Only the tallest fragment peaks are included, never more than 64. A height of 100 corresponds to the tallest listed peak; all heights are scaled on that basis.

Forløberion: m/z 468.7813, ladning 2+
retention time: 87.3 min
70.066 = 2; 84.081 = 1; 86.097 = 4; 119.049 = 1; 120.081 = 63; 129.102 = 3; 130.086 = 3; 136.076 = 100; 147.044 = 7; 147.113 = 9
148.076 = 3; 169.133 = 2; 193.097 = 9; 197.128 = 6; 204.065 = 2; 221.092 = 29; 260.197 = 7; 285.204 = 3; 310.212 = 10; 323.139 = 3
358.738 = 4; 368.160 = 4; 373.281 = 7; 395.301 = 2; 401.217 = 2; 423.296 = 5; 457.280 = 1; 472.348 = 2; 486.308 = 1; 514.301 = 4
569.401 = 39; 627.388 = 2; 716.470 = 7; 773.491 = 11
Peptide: YGFPVIIK
Probability correct: 99%
Mods: none
Molecular formula: C48H73N9O10
Mass error: +0.0 ppm
Share of listed intensity explained: 93%
Cleavages seen: 7 of 7
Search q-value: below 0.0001
From protein: Pyruvate carboxylase (CNAG_05907, J9VP17)
Residues: 204-211
Observed mass: 935.548 Da
Residues the ladder does not order: none
Peak labels: 70.066 = imm(P) | 84.081 = imm(K-NH3) | 86.097 = imm(L/I) | 120.081 = imm(F) | 129.102 = y1-H2O | 130.086 = y1-NH3 | 136.076 = imm(Y) | 147.113 = y1 | 169.133 = PV-CO internal | 193.097 = a2 | 197.128 = PV internal | 221.092 = b2 | 260.197 = y2 | 285.204 = y5++ | 310.212 = PVI internal | 358.738 = y6++ | 368.160 = b3 | 373.281 = y3 | 401.217 = GFPV internal | 423.296 = PVII internal | 457.280 = FPVI internal | 472.348 = y4 | 569.401 = y5 | 716.470 = y6 | 773.491 = y7

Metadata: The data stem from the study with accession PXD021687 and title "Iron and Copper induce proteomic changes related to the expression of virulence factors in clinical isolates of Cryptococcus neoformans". Material from Cryptococcus neoformans VNI was analysed. Peptides were produced with trypsin as the protease. Measurements were performed with Q Exactive HF as the instrument.